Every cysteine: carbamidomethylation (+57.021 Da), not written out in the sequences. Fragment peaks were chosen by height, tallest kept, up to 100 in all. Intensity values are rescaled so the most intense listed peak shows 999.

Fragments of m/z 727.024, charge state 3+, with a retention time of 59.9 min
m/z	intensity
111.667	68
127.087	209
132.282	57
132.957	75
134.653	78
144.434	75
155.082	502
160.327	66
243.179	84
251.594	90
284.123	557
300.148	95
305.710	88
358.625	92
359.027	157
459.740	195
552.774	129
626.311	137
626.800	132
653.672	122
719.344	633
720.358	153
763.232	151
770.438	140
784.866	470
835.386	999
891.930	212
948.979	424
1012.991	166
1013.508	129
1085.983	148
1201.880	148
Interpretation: GPELLTMWFGESEANVREI selected as M+1 (confidence 0.50); else GPELLTMWFGESEAN(deam)VREI (confidence 0.10); else other (confidence 0.40)
Either deamidation, or the instrument picked a heavier isotope.
Peak identities for the first candidate:
155.08 → b2
284.12 → b3
127.09 → a2

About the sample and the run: Organism: Homo sapiens. Fragmentation by HCD.